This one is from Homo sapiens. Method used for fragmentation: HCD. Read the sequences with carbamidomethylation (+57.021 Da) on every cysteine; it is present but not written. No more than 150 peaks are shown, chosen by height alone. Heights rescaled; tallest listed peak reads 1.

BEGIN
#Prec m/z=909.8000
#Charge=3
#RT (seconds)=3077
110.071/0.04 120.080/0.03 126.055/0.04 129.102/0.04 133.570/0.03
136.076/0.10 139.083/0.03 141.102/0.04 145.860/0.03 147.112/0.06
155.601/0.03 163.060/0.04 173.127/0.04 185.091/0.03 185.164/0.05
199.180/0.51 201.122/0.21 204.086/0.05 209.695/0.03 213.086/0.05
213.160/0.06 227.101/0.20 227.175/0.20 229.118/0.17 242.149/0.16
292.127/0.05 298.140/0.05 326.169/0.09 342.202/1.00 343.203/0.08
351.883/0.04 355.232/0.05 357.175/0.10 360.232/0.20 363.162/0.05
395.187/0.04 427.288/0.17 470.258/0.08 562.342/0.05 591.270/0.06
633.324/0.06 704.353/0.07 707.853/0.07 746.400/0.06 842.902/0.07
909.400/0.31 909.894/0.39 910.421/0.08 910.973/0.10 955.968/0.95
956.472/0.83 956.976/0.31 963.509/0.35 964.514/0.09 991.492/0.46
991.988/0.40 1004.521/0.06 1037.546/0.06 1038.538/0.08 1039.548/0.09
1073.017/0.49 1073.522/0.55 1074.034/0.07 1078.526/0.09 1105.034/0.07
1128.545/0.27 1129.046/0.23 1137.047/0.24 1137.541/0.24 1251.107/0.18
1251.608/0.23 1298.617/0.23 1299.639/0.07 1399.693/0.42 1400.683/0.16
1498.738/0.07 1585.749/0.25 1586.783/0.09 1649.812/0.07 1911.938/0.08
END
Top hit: ILDIQYAPEVSVTGYDGNWFVGRK
Confidence: 0.99
Mods: none
Formula: C126H187N31O37
Mass error: +2.8 ppm
Backbone bonds with an ion: 14 of 23
Source protein: Nectin-3 (NECTIN3, Q9NQS3)
Protein positions: 262-285
Observed mass: 2726.378 Da
Order not shown by the fragments: P8-V10, G14-Y15, G17-V21, G22-R23
Peak annotations:
imm F 120.080
y1-H2O 129.102
imm Y 136.076
y1 147.112
internal VT-CO 173.127
a2 199.180
internal VT 201.122
internal PE 227.101
b2 227.175
internal LD 229.118
internal IQ 242.149
internal QY 292.127
internal APE 298.140
internal PEV 326.169
b3 342.202
b3 isotope 343.203
internal DIQ 357.175
y3 360.232
internal QYA 363.162
internal LDIQ 470.258
b6 746.400
y17++ 955.968
y17++ isotope 956.472
y17++ 2nd isotope 956.976
y8 963.509
y8 isotope 964.514
y18++ 991.492
y18++ isotope 991.988
y19++ 1073.017
y19++ isotope 1073.522
y9 1078.526
y20-NH3++ 1128.545
y20-NH3++ isotope 1129.046
y20++ 1137.047
y20++ isotope 1137.541
y22++ 1251.107
y22++ isotope 1251.608
y11 1298.617
y12 1399.693
y13 1498.738
y14 1585.749
b15 1649.812